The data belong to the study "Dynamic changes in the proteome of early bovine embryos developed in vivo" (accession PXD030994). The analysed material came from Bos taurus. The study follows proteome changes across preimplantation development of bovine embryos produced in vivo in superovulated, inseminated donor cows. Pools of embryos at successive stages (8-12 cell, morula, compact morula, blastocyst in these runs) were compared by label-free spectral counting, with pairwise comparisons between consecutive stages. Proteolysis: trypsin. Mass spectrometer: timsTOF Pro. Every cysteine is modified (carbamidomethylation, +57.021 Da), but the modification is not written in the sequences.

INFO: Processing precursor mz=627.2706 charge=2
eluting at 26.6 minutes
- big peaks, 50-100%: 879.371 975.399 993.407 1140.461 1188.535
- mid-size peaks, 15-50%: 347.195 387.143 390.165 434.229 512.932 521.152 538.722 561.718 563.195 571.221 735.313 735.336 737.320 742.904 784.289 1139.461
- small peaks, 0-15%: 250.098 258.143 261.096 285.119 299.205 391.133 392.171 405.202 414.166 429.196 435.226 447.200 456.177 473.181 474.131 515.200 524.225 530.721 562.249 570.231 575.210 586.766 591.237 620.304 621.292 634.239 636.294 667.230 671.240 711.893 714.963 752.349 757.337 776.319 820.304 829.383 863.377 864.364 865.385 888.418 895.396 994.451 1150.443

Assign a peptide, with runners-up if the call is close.
LM[+15.9949]EEN[+0.9840]WSAEK 0.99

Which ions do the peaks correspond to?
347.20 y3 | 434.23 y4 | 620.30 y5 | 735.34 y6 | 864.36 y7 | 993.41 y8 | 1140.46 y9 | 390.17 b3 | 634.24 b5 | 820.30 b6 | 258.14 y2-18 | 975.40 y8-18 | 561.72 y9-18(2+) | 521.15 internal M[+15.9949]EEN[+0.9840]

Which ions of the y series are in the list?
y3, y4, y5, y6, y7, y8 and y9.

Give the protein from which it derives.
Zona pellucida sperm-binding protein 3 (ZP3, P48830), residues 175 to 184.